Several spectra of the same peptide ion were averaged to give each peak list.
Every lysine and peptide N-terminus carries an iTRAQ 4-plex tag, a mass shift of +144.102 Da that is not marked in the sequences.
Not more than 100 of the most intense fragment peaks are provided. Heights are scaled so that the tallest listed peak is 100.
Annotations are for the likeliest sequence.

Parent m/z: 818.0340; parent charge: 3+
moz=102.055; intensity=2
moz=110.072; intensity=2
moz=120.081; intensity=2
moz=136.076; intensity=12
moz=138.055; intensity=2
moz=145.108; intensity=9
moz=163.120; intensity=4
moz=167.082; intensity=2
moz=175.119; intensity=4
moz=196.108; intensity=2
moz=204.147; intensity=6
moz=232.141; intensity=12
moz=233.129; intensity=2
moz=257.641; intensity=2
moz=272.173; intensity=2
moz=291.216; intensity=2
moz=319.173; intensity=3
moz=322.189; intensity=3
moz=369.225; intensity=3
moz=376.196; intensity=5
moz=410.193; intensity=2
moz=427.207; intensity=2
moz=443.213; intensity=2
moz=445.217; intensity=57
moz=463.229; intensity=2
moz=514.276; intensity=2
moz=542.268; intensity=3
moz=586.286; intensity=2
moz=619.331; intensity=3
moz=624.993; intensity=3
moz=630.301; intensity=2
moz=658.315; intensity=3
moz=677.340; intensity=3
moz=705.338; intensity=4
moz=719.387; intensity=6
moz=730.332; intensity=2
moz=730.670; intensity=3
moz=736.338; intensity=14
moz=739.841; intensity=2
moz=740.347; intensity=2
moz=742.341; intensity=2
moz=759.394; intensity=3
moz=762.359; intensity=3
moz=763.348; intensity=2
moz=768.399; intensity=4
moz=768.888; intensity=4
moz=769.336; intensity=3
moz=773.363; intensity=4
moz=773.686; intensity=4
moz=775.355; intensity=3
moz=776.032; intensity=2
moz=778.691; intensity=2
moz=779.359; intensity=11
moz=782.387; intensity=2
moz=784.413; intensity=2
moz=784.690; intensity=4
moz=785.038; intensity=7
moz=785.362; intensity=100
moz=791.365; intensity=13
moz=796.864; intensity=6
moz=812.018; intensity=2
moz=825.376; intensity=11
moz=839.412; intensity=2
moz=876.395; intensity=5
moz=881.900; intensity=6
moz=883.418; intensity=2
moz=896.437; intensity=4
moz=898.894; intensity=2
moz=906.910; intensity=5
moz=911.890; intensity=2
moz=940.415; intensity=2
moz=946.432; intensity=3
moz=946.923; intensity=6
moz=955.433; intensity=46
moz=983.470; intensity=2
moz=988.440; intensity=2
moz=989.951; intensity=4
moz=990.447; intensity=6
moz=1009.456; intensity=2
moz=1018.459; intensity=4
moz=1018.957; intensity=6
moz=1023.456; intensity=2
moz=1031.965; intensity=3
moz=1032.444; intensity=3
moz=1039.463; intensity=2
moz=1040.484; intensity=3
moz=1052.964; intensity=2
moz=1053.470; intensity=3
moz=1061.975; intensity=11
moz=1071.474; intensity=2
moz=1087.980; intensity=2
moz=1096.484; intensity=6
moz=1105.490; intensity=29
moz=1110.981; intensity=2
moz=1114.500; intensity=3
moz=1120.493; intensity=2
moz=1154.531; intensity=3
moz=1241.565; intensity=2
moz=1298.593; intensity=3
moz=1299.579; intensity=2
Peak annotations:
175.119  y1 +R
1110.981  y20²⁺
232.141  b1 +S
319.173  b2 +S
1018.459  y19-H3PO4²⁺
1061.975  y20-H3PO4²⁺
204.147  a1
785.362  parent-H3PO4³⁺
812.018  parent-H2O³⁺
102.055  imm(E)
145.108  cleaved tag
1018.957  y19-H3PO4²⁺ isotope
Best match: SSLQQDGTVEQSVS(+79.97)S(+79.97)GLVNGR
How sure: very weak
Lower-ranked matches: SSLQQDGTVEQS(+79.97)VSS(+79.97)GLVNGR (very weak); SSLQQDGT(+79.97)VEQSVSS(+79.97)GLVNGR (very weak); SSLQQDGTVEQS(+79.97)VS(+79.97)SGLVNGR (very weak)
Localization is not certain.

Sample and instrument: Taxonomy: Mus musculus. Fragmented using HCD.